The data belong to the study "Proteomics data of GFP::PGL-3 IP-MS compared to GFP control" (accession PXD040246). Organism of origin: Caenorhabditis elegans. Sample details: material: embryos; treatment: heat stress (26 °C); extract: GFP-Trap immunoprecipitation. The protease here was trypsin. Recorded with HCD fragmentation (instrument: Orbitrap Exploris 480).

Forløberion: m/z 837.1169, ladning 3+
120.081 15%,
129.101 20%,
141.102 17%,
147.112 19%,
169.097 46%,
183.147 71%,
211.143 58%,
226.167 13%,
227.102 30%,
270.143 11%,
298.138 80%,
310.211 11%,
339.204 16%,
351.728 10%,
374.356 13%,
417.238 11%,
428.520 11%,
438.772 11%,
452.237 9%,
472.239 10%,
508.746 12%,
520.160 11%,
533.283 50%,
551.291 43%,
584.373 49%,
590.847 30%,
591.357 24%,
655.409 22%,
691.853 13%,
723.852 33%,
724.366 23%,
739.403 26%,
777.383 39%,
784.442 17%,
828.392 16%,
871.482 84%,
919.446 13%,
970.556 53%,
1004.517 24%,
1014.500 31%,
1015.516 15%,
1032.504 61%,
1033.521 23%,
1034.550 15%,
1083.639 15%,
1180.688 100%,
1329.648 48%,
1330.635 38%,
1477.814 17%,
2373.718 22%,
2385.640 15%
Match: NVHTVPEPSAPAEPIVSEAPLQVK - highly likely
PTMs: none
Monoisotopic mass: 2508.3224 Da
Precursor error: +2.6 ppm
Explained intensity: 72%
Cleavages seen: 11 of 23
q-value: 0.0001
Source protein: B-related factor 1 (brf-1, A0A131MCT5)
Residues: 643-666
Species: Caenorhabditis elegans
Neutral mass: 2508.329 Da
Matched peaks: 129.101: y1-H2O, 141.102: internal AP-CO, 147.112: y1, 169.097: internal AP, 183.147: internal PI-CO, 211.143: internal PI, 227.102: internal PE, 298.138: internal PAE, 310.211: internal PIV, 533.283: b5-H2O, 551.291: b5, 584.373: y5, 590.847: y11^2, 655.409: y6, 739.403: y14^2, 777.383: b7, 784.442: y7, 871.482: y8, 919.446: b18-NH3^2, 970.556: y9, 1014.500: b10-H2O, 1032.504: b10, 1083.639: y10, 1180.688: y11, 1329.648: b13, 1477.814: y14